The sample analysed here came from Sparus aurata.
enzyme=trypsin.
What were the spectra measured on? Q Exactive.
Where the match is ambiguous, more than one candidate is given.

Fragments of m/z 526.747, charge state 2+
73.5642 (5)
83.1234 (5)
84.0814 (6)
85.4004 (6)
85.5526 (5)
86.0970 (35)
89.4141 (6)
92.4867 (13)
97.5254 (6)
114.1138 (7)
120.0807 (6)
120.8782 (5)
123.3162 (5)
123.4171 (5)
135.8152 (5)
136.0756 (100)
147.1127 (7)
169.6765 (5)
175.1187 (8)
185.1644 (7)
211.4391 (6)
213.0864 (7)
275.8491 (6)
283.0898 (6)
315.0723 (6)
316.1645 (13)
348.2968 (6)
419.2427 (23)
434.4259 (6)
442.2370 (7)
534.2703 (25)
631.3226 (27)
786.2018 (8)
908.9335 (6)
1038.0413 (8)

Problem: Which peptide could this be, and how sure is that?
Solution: [Gln->pyro-Glu]-QFYPDMIR
Estimated probability: 95%

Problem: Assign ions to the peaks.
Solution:
imm Y 136.0756
imm L/I 86.0970
y5 631.3226
y4 534.2703
y3 419.2427
y5++ 316.1645
y1 175.1187
internal PD 213.0864
imm F 120.0807